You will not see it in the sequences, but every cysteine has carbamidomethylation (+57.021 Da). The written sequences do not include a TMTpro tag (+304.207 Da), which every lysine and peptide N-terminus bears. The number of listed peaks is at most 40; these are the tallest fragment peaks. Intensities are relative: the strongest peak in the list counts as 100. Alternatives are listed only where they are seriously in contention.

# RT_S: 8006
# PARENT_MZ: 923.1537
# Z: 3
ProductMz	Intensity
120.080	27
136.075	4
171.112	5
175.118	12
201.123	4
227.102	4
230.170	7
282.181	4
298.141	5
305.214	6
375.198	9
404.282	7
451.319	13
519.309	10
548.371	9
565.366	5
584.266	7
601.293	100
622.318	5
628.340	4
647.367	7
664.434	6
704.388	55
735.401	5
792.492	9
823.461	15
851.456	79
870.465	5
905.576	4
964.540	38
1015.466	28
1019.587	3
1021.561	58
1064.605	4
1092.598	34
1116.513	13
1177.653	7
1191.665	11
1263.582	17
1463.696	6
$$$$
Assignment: VDQGFLGAVISLFTPTTDPEAER
Conf.: near certain
Mods: only the fixed ones
Molecular formula: C118[13C]7H196N28[15N]2O40
Theoretical neutral mass: 2766.4401 Da
Matched intensity: 86%
Bonds covered: 16 of 22
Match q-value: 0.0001
From protein: Intermembrane lipid transfer protein VPS13C (Vps13c, Q8BX70)
Location: 3267-3289
Measured neutral mass: 2766.439 Da
Residues the ladder does not order: S11-L12, P15-D18, P19-E20, A21-E22
Assigned peaks:
120.080  imm F
171.112  internal LG
175.118  y1
201.123  internal IS
227.102  internal PE
298.141  internal PEA
305.214  tag ion
375.198  y3
404.282  b1
519.309  b2
584.266  y5-NH3
601.293  y5
647.367  b3
704.388  b4
823.461  a5
851.456  b5
964.540  b6
1015.466  y9
1021.561  b7
1064.605  a8
1092.598  b8
1116.513  y10
1191.665  b9
1263.582  y11
1463.696  y13
Further peaks fit a co-eluting peptide: LFVQLAGEDAEISAFELQTILR (3+, m/z 923.18): b2 565.366, b3 664.434, b4 792.492, b5 905.576, y8 1019.587, y10 1177.653

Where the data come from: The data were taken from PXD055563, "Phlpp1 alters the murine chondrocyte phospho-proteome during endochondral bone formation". The sample was obtained from Mus musculus. Sample conditions: material: chondrocytes; extract: total protein (unenriched); fraction: 12. Proteins were subjected to digestion with trypsin. Mass spectrometer used: Orbitrap Fusion Lumos.